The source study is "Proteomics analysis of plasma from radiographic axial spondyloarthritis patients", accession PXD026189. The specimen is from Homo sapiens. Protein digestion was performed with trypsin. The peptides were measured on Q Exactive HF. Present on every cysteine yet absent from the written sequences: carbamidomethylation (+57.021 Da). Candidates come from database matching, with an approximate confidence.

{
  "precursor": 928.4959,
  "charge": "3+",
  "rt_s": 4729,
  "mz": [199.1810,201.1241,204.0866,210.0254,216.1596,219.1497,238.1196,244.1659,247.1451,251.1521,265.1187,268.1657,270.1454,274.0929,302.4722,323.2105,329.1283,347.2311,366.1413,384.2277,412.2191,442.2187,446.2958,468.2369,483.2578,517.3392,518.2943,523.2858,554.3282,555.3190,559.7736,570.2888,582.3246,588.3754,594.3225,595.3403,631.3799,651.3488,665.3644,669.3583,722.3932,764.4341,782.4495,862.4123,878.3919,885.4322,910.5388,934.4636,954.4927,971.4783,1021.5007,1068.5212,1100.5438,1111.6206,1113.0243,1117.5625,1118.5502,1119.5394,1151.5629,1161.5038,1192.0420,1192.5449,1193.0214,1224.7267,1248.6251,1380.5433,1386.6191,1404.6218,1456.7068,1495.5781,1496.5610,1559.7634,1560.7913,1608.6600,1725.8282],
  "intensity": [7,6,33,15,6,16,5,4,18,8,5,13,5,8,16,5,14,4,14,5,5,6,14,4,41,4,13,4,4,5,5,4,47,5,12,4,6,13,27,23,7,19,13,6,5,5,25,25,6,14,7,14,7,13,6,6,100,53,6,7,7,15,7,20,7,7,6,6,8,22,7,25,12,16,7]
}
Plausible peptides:
1) LSSPAVITDKVIPACLPSPN[+0.9840]YVVADR: highly likely, 85%
Molecular formula: C124H203N31O39S; Error: +3.0 ppm; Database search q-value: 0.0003; From protein: Plasminogen (PLG, P00747); Residues: 671-696; Organism: Homo sapiens; Neutral mass: 2782.466 Da
Fragment annotation:
* 1118.5502 = y10
* 934.4636 = y8
* 1559.7634 = y14
* 1224.7267 = b12
* 329.1283 = int. PAC
* 268.1657 = int. PAV
* 1111.6206 = b11
* 1100.5438 = y10-H2O
* 1021.5007 = y9
* 722.3932 = y6
* 201.1241 = b2
* 559.7736 = y10^2
* 270.1454 = b3-H2O
* 555.3190 = b6